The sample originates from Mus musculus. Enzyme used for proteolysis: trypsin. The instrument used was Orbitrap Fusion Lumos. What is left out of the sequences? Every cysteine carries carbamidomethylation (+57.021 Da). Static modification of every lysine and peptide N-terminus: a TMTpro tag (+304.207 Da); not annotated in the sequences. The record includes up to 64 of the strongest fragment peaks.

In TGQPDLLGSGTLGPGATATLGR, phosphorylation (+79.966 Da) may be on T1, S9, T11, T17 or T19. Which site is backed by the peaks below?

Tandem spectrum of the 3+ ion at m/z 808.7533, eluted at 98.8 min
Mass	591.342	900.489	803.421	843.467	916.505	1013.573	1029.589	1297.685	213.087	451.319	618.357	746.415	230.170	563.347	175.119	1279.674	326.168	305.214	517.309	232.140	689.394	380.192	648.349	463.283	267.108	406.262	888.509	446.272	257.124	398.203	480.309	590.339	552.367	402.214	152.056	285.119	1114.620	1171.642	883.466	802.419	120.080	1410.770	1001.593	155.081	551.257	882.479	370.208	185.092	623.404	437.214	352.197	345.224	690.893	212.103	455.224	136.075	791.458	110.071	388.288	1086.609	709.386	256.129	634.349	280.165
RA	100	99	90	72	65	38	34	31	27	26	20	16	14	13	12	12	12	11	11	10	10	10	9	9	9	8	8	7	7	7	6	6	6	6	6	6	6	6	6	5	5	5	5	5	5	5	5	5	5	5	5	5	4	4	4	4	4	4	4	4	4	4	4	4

The peptide is TGQPDLLGS(ph)GTLGPGATATLGR, with the modification on S9. Looking at y12 at 1114.620 and y13 at 1171.642, the match is with S9, not with T11. With the modification on S9 there is a fit to b3 at 591.342, b5 at 803.421 and b6 at 916.505; with it on T1 there is not. S9 accounts for y9 at 843.467, y10 at 900.489 and y11 at 1013.573, which T17 cannot do.

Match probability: 98%
Fragment matches:
| m/z | ion |
|---|---|
| 175.119 | y1 |
| 232.140 | y2 |
| 345.224 | y3 |
| 446.272 | y4 |
| 517.309 | y5 |
| 618.357 | y6 |
| 689.394 | y7 |
| 746.415 | y8 |
| 843.467 | y9 |
| 900.489 | y10 |
| 1013.573 | y11 |
| 1114.620 | y12 |
| 1171.642 | y13 |
| 406.262 | b1 |
| 463.283 | b2 |
| 591.342 | b3 |
| 803.421 | b5 |
| 916.505 | b6 |
| 1029.589 | b7 |
| 1086.609 | b8 |
| 882.479 | y10-18 |
| 883.466 | y10-17 |
| 1297.685 | y15-98 |
| 1410.770 | y16-98 |
| 802.419 | y17-18^2 |
| 563.347 | a3 |
| 888.509 | a6 |
| 1001.593 | a7 |
| 155.081 | GP internal |
| 185.092 | PD-28 internal |
| 212.103 | GPG internal |
| 213.087 | PD internal |
| 326.168 | PDL internal |
| 398.203 | PGATA internal |
| 305.214 | whole tag |